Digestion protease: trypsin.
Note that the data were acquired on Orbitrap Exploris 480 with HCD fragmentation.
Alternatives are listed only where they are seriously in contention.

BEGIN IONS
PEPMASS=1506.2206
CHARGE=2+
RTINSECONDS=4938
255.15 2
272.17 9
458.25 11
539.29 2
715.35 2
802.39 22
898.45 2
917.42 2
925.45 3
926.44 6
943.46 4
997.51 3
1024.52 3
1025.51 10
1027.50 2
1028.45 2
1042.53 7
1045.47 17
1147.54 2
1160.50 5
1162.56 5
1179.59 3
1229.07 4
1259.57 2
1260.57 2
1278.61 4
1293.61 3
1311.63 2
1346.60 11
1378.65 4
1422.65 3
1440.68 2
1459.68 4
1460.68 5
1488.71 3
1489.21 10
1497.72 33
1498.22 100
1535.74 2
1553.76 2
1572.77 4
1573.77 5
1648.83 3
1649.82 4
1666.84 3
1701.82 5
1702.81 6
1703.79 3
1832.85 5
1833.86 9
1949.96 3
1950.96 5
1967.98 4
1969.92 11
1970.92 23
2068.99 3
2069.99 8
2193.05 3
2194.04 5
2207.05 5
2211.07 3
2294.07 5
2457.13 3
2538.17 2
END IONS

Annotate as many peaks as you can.
- p-NH3(2+) 13C, 1498.22
- p-NH3(2+), 1497.72
- y17 13C, 1970.92
- y7, 802.39
- y9, 1045.47
- y12, 1346.60
- y3, 458.25
- y17, 1969.92
- b9-NH3, 1025.51
- y16 13C, 1833.86
- y2, 272.17
- b9, 1042.53
- b8-NH3, 926.44
- y13 13C, 1460.68
- y14 13C, 1573.77
- y10, 1160.50
- b17-NH3 13C, 1950.96
- y16, 1832.85
- y15, 1701.82
- b10-NH3, 1162.56
- y13, 1459.68
- y14, 1572.77
- b8, 943.46
- b17-NH3, 1949.96
- y18, 2068.99
- b9-H2O, 1024.52
- b11-NH3, 1293.61
- b10, 1179.59
- b8-H2O, 925.45
- b12-NH3, 1422.65
- y11 13C, 1260.57
- y9-NH3, 1028.45
- y2-NH3, 255.15
- y6, 715.35
- y8, 917.42
- b13-NH3, 1535.74
- y11, 1259.57
- y22-NH3, 2538.17
- b5-NH3, 539.29

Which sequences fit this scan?
QKAEVYSHVHMELISVDQDSGAEWPR
Reliability: 0.99

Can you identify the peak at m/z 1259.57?
The annotation at m/z 1259.57 is y11, which stands for the last 11 residues (VDQDSGAEWPR), charge 1+.

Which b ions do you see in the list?
b8, b9 and b10.